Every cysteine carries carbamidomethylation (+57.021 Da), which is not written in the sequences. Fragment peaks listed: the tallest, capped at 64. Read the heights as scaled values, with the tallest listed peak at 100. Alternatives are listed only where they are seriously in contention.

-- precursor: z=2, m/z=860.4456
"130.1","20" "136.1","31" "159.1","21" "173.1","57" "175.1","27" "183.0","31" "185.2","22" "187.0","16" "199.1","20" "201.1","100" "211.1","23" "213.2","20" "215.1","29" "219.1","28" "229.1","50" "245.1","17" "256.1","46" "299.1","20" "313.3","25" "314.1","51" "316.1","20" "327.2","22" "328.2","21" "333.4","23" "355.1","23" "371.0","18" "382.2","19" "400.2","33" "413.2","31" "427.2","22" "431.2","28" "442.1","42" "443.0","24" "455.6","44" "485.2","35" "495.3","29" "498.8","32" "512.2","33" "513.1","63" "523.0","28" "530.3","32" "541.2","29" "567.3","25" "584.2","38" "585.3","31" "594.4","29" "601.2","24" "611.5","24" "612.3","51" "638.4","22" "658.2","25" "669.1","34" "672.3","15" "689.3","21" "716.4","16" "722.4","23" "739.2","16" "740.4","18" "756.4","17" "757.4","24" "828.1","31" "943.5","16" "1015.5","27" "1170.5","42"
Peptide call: SLIDYLTEFAYASVK - fairly high
Elemental formula: C81H122N16O25 | Precursor mass error: -0.0 ppm | Explained intensity: 22% | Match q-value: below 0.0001 | Organism: Mycolicibacterium smegmatis | Residues whose order the peaks leave open: S1-L2, D4-L6, T7-F9, Y11-A12, S13-K15
Peak annotations:
"130.1","20"(y1-NH3) "136.1","31"(immonium Y) "159.1","21"(none) "173.1","57"(a2) "175.1","27"(none) "183.0","31"(b2-H2O) "185.2","22"(none) "187.0","16"(none) "199.1","20"(none) "201.1","100"(b2) "211.1","23"(none) "213.2","20"(none) "215.1","29"(none) "219.1","28"(none) "229.1","50"(none) "245.1","17"(none) "256.1","46"(none) "299.1","20"(none) "313.3","25"(none) "314.1","51"(b3) "316.1","20"(y3-NH3) "327.2","22"(none) "328.2","21"(none) "333.4","23"(y3) "355.1","23"(none) "371.0","18"(none) "382.2","19"(none) "400.2","33"(none) "413.2","31"(none) "427.2","22"(none) "431.2","28"(none) "442.1","42"(none) "443.0","24"(none) "455.6","44"(none) "485.2","35"(none) "495.3","29"(none) "498.8","32"(none) "512.2","33"(none) "513.1","63"(none) "523.0","28"(none) "530.3","32"(none) "541.2","29"(none) "567.3","25"(y5) "584.2","38"(none) "585.3","31"(none) "594.4","29"(none) "601.2","24"(none) "611.5","24"(none) "612.3","51"(none) "638.4","22"(y6) "658.2","25"(none) "669.1","34"(none) "672.3","15"(none) "689.3","21"(none) "716.4","16"(none) "722.4","23"(none) "739.2","16"(none) "740.4","18"(none) "756.4","17"(none) "757.4","24"(none) "828.1","31"(none) "943.5","16"(none) "1015.5","27"(y9) "1170.5","42"(none)

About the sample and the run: The analysed material came from Mycolicibacterium smegmatis. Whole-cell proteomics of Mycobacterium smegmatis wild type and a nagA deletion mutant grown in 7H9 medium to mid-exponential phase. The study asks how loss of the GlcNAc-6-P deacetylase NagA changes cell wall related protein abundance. The sample: material: whole cells; medium: Middlebrook 7H9; time: mid-exponential phase (OD600 0.8); genotype: nagA deletion mutant. Proteolytic enzyme: trypsin. Instrument | Orbitrap Fusion. Expect fragment mass errors of up to 0.5 m/z.